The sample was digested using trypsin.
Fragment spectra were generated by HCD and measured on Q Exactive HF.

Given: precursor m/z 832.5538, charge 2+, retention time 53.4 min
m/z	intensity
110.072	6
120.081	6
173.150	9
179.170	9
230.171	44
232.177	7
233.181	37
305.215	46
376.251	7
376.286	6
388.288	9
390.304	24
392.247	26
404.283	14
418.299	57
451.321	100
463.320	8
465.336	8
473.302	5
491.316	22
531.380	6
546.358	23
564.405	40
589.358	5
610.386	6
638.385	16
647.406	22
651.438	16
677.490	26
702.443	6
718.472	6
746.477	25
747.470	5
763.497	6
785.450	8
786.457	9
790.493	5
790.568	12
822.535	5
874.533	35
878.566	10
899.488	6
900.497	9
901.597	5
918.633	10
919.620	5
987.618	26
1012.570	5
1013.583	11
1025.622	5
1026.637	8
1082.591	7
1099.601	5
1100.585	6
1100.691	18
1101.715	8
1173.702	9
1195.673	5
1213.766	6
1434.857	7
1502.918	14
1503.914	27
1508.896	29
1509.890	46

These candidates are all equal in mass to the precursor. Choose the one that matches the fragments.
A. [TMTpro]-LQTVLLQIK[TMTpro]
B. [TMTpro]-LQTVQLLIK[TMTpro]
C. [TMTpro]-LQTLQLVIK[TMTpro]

Best fit: B
b and y ions matched: 9 for A, 11 for B and 7 for C.

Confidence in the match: firm
Peak annotations:
  451.321 y1
  564.405 y2
  677.490 y3
  790.568 y4
  918.633 y5
  418.299 b1
  546.358 b2
  647.406 b3
  746.477 b4
  874.533 b5
  987.618 b6
  901.597 y5-NH3
  1101.715 y7-NH3
  390.304 a1
  305.215 tag ion